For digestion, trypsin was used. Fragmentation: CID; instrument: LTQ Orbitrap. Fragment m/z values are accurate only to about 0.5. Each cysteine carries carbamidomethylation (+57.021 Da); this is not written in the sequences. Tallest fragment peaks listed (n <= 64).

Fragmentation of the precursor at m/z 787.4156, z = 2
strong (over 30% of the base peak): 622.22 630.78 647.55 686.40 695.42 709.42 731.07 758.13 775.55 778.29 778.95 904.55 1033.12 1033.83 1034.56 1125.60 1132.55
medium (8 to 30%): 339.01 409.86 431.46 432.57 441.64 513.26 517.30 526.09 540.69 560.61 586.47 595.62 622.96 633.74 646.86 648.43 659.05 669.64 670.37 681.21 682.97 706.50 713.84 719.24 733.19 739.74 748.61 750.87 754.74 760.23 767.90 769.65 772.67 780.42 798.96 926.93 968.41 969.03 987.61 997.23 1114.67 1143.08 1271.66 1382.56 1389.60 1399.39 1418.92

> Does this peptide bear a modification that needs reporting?
Modifications to report: none.

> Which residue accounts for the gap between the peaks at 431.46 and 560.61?
The distance between the peaks is 129.15, which fits the residue mass of glutamate (E), 129.04.

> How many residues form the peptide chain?
Its length is 13 residues.

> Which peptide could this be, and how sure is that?
#1 LAEQVEEKSEKQR 99%

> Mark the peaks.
[(775.55, "y6"), (695.42, "y11²⁺"), (904.55, "y7"), (647.55, "y5"), (778.29, "precursor-H2O²⁺"), (1033.83, "y8"), (1132.55, "y9"), (731.07, "y12²⁺"), (1125.60, "b10-H2O"), (630.78, "y10²⁺"), (1389.60, "y11"), (513.26, "a5"), (670.37, "b6"), (1271.66, "b11"), (431.46, "y3"), (648.43, "y5 iso1"), (560.61, "y4"), (1114.67, "y9-H2O"), (517.30, "y8²⁺")]